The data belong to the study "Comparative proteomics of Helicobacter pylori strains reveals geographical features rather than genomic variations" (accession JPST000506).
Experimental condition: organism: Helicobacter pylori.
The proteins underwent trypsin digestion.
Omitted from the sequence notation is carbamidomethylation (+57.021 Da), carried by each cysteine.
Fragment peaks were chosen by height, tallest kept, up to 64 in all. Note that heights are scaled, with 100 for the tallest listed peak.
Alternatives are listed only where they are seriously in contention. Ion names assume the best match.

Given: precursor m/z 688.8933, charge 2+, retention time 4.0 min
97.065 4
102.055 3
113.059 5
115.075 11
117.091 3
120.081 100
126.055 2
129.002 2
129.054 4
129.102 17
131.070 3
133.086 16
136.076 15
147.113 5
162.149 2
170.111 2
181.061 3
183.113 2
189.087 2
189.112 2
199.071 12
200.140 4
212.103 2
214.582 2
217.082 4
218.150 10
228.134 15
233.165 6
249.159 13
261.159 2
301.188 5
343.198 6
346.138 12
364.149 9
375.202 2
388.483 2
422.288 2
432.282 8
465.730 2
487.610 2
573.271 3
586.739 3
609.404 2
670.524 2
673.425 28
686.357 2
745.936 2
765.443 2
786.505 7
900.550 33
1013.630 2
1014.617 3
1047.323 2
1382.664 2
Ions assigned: 147.113 [y1+]; 218.150 [y2+]; 432.282 [y4+]; 673.425 [y6+]; 786.505 [y7+]; 900.550 [y8+]; 1013.630 [y9+]; 217.082 [b2+]; 364.149 [b3+]; 129.102 [y1-H2O+]; 200.140 [y2-H2O+]; 199.071 [b2-H2O+]; 346.138 [b3-H2O+]; 573.271 [b5-H2O+]; 686.357 [b6-H2O+]; 102.055 [a1+]; 189.087 [a2+]; 228.134 [LN internal]; 233.165 [FL-CO internal]; 261.159 [FL internal]; 343.198 [IQT internal]; 375.202 [FLN internal]; 120.081 [imm(F)]
Interpretation: ESFLNIIQTIAK
Est. probability: 99%
Calculated monoisotopic mass: 1375.7711 Da
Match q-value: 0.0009
Observed mass: 1375.772 Da
Order not fixed by the main ion series: E1-S2, I7-Q8, T9-I10